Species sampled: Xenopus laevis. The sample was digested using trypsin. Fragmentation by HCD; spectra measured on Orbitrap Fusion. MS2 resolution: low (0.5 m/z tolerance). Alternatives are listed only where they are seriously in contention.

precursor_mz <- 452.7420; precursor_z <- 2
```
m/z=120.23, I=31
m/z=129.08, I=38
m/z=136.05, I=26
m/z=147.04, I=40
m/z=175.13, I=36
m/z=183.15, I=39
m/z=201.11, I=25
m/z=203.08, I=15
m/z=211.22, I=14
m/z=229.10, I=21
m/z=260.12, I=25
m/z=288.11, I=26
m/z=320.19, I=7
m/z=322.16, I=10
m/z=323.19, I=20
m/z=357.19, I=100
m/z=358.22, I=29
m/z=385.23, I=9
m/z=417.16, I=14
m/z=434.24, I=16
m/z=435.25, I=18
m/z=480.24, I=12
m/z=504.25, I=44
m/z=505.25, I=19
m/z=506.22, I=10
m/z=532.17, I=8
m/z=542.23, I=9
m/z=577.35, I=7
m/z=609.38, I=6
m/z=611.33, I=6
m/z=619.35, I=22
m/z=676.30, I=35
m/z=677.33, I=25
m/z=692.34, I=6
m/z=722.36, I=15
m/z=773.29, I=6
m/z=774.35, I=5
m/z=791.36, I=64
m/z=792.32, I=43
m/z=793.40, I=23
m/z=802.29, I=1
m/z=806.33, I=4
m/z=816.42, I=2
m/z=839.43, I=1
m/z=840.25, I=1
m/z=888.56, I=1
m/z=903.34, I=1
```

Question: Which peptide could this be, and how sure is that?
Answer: IDGDFPLK
Confidence in the match: 0.99

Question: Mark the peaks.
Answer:
129.08 y1-H2O
147.04 y1
201.11 a2
229.10 b2
260.12 y2
357.19 y3
358.22 y3 isotope
504.25 y4
505.25 y4 isotope
619.35 y5
676.30 y6
773.29 y7-H2O
791.36 y7

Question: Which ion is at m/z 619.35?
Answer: At m/z 619.35: y5, corresponding to the last 5 residues (DFPLK), charge 1+.